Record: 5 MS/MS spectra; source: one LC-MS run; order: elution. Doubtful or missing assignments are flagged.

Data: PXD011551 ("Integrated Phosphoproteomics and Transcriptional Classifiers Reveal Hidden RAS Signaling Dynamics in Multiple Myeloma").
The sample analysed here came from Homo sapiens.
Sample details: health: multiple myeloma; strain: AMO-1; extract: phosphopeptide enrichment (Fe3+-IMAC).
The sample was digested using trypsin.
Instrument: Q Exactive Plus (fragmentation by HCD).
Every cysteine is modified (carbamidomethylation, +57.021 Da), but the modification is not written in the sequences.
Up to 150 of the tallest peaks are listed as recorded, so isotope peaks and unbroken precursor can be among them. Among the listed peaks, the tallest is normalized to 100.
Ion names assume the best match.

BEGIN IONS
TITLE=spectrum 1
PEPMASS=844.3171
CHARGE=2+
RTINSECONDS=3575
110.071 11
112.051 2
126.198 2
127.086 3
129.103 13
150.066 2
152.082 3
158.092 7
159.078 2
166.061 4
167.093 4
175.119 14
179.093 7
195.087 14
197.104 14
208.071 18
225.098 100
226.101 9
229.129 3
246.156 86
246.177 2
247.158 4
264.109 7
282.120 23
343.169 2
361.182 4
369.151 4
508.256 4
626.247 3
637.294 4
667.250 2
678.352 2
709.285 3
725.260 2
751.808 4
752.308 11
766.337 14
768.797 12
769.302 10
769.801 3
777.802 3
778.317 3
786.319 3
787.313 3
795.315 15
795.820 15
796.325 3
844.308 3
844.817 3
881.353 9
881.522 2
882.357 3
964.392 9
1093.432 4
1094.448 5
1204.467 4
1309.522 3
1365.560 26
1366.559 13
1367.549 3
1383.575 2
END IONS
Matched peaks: nothing assigned
Putative IDs: no confident match

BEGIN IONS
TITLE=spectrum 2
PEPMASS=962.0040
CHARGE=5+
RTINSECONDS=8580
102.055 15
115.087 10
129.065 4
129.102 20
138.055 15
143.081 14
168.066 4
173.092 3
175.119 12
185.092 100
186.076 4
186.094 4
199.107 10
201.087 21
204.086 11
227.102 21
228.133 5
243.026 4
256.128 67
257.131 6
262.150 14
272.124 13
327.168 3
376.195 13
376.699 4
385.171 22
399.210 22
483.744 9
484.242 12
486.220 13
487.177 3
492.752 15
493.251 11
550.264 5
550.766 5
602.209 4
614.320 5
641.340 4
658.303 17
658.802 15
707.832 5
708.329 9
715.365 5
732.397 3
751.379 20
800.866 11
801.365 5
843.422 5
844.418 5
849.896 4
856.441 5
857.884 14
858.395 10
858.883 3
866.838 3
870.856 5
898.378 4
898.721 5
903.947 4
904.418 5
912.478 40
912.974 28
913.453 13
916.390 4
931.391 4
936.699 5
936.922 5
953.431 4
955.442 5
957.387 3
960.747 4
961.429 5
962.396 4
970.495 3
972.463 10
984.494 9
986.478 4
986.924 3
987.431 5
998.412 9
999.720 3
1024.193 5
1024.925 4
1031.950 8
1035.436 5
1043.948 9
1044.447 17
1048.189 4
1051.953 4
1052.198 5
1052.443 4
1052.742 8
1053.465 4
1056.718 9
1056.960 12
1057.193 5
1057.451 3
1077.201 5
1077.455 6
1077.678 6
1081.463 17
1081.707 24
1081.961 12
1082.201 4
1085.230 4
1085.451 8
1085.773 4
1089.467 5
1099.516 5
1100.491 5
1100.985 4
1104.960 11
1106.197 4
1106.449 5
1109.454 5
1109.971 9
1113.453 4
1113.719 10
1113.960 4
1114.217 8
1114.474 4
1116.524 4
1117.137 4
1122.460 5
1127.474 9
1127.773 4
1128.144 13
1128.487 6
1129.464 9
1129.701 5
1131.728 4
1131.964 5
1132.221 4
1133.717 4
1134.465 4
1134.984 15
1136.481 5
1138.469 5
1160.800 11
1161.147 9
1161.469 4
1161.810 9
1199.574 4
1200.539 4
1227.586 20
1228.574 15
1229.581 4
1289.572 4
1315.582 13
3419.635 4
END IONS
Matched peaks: nothing assigned
Putative IDs: no peptide assigned

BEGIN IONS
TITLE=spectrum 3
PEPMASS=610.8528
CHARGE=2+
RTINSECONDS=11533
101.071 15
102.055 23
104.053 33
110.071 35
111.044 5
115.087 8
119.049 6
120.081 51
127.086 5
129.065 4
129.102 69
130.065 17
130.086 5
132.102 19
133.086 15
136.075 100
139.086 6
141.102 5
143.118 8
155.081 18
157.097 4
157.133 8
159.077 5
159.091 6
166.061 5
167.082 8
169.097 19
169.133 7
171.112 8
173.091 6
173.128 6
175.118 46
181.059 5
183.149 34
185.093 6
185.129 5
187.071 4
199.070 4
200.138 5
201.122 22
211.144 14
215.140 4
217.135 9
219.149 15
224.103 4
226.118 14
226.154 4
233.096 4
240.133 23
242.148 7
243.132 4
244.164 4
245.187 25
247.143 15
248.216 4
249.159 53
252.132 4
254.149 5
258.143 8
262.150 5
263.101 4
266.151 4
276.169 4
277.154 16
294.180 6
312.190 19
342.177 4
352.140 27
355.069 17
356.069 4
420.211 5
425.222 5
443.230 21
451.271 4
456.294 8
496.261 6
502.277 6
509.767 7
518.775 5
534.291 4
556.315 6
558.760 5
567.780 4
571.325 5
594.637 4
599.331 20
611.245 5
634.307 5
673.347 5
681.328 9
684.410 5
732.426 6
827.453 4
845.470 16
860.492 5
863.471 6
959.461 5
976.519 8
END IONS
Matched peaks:
132.10: y(1) +L
245.19: y(2) +L
277.15: b(2) +YL
534.29: b(4) +EK
845.47: b(7) +PIT
976.52: b(8) +M
827.45: b(7)-H2O
249.16: a(2)
294.18: int(PIT-H2O)
312.19: int(PIT)
443.23: int(PITM)
556.32: int(PITML)
102.06: imm(E)
104.05: imm(M)
136.08: imm(Y)
Putative IDs:
1. YLEKPITMLL - low, 60%

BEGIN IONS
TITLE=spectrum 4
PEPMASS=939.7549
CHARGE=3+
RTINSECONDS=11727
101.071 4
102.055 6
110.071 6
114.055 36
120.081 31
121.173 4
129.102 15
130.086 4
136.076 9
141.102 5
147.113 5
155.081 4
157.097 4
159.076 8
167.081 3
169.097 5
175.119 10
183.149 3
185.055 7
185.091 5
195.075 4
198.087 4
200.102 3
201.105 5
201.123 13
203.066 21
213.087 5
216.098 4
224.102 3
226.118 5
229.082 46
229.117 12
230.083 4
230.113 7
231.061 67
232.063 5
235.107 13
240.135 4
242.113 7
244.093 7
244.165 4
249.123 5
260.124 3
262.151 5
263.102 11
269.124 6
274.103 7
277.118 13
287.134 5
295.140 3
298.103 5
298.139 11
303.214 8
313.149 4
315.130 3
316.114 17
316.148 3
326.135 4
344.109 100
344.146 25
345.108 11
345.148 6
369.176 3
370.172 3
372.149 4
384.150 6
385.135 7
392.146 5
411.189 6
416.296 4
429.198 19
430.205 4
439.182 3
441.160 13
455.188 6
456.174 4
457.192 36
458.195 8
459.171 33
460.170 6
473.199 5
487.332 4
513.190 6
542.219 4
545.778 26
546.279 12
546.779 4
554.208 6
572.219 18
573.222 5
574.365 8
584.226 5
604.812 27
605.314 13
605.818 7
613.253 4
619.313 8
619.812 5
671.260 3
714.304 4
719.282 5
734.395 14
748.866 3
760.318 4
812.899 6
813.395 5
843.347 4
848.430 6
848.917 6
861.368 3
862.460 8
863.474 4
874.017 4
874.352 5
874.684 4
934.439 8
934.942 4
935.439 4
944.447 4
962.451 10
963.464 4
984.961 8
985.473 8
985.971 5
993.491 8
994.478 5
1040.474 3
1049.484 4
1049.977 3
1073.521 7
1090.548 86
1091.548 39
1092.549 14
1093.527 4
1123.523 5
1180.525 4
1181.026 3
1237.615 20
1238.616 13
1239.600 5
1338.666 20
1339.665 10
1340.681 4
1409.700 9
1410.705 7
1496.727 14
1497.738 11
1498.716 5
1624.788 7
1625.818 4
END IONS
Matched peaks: nothing assigned
Putative IDs: none found

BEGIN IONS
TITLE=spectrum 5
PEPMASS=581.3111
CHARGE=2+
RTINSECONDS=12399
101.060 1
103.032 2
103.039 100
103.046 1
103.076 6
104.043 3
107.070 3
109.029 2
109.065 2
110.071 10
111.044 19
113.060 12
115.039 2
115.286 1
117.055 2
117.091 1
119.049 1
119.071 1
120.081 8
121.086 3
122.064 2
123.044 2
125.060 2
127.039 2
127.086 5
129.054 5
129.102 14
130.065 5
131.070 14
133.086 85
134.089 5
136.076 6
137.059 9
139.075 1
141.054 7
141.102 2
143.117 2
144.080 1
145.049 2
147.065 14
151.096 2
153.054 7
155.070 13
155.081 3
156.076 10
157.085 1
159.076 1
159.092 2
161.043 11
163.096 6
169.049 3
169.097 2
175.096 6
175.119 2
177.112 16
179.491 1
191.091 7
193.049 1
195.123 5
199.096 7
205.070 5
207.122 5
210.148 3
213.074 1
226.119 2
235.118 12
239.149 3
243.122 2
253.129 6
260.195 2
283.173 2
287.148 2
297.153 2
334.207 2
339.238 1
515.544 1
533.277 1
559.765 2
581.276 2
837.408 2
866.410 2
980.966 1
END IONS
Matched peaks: nothing assigned
Putative IDs: unidentified